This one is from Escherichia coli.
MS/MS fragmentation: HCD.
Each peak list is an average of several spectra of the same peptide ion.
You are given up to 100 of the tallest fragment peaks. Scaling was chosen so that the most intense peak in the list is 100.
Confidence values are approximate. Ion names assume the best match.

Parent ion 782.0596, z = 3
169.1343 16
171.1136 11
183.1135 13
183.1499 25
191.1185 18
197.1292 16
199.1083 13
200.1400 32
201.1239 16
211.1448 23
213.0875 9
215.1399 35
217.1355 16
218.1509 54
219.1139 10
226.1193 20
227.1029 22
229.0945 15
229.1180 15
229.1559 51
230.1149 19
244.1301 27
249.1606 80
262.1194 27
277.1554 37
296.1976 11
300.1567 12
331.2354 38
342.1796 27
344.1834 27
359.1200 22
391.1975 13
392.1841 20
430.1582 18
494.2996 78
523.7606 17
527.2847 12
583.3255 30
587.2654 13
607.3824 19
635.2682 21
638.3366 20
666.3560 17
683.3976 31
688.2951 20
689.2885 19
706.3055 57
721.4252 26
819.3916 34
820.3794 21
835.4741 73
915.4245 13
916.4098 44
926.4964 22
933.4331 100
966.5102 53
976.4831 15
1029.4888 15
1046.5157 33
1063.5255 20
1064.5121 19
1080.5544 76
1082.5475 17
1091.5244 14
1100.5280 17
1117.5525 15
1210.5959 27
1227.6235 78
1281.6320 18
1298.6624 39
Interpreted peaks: int. AF-CO 191.1185, y2-H2O 200.1400, y2-NH3 201.1239, y2 218.1509, int. AF 219.1139, int. NN 229.0945, int. LD 229.1180, a2 249.1606, int. FN 262.1194, b2 277.1554, int. DAL 300.1567, y3 331.2354, int. NNI 342.1796, int. DQD 359.1200, int. NIY 391.1975, b3 392.1841, int. DQDA 430.1582, y4 494.2996, y5 607.3824, b5 635.2682, b6-H2O 688.2951, b6 706.3055, y6 721.4252, b7 819.3916, y7 835.4741, b8-H2O 915.4245, b8-NH3 916.4098, b8 933.4331, y8 966.5102, b9-NH3 1029.4888, b9 1046.5157, y9-NH3 1063.5255, y9-NH3+i 1064.5121, y9 1080.5544, y19-NH3^2 1082.5475, b10-NH3 1100.5280, b10 1117.5525, y10-NH3 1210.5959, y10 1227.6235, y11-NH3 1281.6320, y11 1298.6624
Peptide call: YLDQDALNIAFNMNNIYLAK, 99%
Mods: none | Chemical formula: C106H162N26O32S | Theoretical neutral mass: 2343.1569 Da | Intensity explained: 70% | Bond coverage: 16 of 19 | Order not fixed by the main ion series: Y1-L2, Q4-D5, A19-K20